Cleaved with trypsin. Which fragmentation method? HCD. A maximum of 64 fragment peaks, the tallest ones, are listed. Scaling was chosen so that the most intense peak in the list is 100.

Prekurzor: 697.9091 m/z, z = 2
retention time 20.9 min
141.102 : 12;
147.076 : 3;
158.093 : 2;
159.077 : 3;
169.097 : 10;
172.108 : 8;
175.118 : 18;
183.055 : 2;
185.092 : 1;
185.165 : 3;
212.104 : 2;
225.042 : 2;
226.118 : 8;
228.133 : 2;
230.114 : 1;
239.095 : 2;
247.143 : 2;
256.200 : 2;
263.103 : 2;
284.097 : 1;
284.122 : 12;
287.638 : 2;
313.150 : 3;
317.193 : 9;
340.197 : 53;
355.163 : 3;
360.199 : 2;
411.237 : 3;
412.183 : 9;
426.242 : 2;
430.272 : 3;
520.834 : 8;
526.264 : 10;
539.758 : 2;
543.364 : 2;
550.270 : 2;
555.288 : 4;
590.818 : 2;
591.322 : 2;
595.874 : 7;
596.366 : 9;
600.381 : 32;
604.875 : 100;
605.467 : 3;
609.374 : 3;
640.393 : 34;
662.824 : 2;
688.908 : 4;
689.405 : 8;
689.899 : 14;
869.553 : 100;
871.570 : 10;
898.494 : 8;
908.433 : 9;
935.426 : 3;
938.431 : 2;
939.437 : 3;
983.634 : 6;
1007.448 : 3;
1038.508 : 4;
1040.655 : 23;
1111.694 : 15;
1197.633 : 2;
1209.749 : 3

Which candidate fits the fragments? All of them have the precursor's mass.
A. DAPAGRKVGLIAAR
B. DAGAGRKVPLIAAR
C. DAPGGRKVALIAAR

Answer: A
b and y ions matched in the spectrum: 14 for A, 6 for B and 8 for C.

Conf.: fairly confident, 90%
Identified fragments: [(141.102, "int. AP-CO"), (158.093, "y1-NH3"), (159.077, "a2"), (169.097, "int. AP"), (175.118, "y1"), (226.118, "int. PAG"), (284.122, "b3"), (317.193, "y3"), (355.163, "b4"), (412.183, "b5"), (430.272, "y4"), (520.834, "y10²⁺"), (543.364, "y5"), (550.270, "b6-H2O"), (596.366, "y12-NH3²⁺"), (600.381, "y6"), (604.875, "y12²⁺"), (640.393, "y13²⁺"), (688.908, "precursor-H2O²⁺"), (689.405, "precursor-NH3²⁺"), (983.634, "y9"), (1040.655, "y10"), (1111.694, "y11")]